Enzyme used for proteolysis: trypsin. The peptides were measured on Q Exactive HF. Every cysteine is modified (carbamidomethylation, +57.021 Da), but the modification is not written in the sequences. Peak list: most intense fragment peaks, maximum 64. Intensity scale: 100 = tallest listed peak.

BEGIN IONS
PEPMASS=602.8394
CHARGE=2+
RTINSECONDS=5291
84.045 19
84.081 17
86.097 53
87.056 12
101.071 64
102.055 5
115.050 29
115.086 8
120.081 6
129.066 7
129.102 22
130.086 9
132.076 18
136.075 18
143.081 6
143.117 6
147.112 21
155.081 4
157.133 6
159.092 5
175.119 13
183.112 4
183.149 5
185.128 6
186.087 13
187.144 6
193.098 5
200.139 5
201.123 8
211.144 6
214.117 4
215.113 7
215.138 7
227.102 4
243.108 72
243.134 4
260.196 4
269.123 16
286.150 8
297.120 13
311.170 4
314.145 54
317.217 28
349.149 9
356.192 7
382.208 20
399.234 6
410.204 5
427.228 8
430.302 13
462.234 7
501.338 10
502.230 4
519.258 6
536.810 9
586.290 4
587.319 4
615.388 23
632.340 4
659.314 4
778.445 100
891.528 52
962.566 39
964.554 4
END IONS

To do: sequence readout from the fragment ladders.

Precursor m/z = 602.8394, charge = 2+, neutral mass = 1203.664 Da.

y-ion ladder, read starting at the C-terminus, from H2O plus a proton (19.018):
y1 147.112: +128.094 = K
y2 260.196: +113.084 = L/I
y3 317.217: +57.021 = G
y4 430.302: +113.085 = L/I
y5 501.338: +71.036 = A
y6 615.388: +114.050 = N
y7 778.445: +163.057 = Y
y8 891.528: +113.083 = L/I
y9 962.566: +71.038 = A
Gap between the last y ion and the whole peptide (MH+): 242.11 = a gap (could be N + Q, in either order)

Starting from a proton (1.007), the b series reads from the N-terminus:
b ion 115.050: +114.043 = perhaps N, or G + G
b ion 243.108: +128.058 = Q
b ion 314.145: +71.037 = A
b ion 427.228: +113.083 = L/I

Putting the steps together: [gap 114.043]QALYNALGLK. This is not a full sequence. L = Leu or Ile.

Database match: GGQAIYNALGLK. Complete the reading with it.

114.043: GG, 114.043 by calculation
Its calculated mass is 1203.661 Da, and the precursor gives 1203.664.

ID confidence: 0.99
Assigned peaks: 84.05 is imm Q-17, 84.08 is imm K-17, 86.10 is imm L/I, 87.06 is a2, 101.07 is imm Q, 115.05 is b2, 129.10 is y1-18, 130.09 is y1-17, 136.08 is imm Y, 147.11 is y1, 157.13 is int AI-28, 185.13 is int AI, 186.09 is int GQ, 215.11 is a3, 243.11 is b3, 260.20 is y2, 286.15 is a4, 297.12 is b4-17, 314.15 is b4, 317.22 is y3, 349.15 is int YNA, 356.19 is int NALG, 399.23 is a5, 410.20 is b5-17, 427.23 is b5, 430.30 is y4, 462.23 is int AIYN, 501.34 is y5, 615.39 is y6, 778.45 is y7, 891.53 is y8, 962.57 is y9